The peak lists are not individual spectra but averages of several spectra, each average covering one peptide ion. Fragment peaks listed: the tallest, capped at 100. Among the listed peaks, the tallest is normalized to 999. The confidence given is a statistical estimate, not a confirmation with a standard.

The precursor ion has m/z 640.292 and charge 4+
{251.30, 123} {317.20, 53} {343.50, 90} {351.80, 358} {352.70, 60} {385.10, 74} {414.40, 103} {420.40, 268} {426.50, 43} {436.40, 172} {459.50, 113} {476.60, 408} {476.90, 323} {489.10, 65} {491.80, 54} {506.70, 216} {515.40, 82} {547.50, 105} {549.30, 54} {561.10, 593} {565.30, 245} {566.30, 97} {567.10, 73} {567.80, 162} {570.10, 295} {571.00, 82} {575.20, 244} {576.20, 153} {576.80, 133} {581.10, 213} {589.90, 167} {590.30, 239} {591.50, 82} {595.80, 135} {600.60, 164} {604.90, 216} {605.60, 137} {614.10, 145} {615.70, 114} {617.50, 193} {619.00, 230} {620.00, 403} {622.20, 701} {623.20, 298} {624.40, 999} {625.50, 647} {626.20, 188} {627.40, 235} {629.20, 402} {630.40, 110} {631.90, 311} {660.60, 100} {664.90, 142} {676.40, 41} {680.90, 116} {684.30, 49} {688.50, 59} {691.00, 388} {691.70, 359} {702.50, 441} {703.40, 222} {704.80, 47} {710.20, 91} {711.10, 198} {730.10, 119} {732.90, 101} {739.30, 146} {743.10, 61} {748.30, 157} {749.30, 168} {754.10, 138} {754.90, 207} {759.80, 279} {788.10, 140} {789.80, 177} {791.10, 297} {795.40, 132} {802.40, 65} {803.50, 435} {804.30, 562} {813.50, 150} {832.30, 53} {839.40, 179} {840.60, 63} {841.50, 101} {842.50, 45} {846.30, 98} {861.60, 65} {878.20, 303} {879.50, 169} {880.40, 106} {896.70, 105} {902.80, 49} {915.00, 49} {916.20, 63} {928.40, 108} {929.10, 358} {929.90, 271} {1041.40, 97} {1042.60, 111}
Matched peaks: 561.10 = y13+++, 804.30 = b13++, 702.50 = y5, 620.00 = b15+++, 691.00 = y11++, 351.80 = y5++, 929.10 = b15++, 476.90 = y7++, 878.20 = b7, 565.30 = y4, 703.40 = y5 M+1, 711.10 = b11++, 839.40 = y6, 436.40 = y3, 749.30 = b6, 589.90 = b9++, 739.30 = b12++, 566.30 = y4 M+1, 1041.40 = b8, 840.60 = y6 M+1, 317.20 = b2, 684.30 = y5-H2O
Putative peptide: C[+57.0215]RPGMFEYHLEGEIHHEFNR
ID confidence: secure, 99%
Modifications: carbamidomethylation on C1
Chemical formula: C112H160N34O32S2
Cleavages seen: 12 of 19
Organism: Escherichia coli
Order not fixed by the main ion series: C1-R2, P3-F6, L10-E11, F18-R20

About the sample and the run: Species sampled: Escherichia coli. Fragmentation | CID. Expect fragment mass errors of up to 0.5 m/z.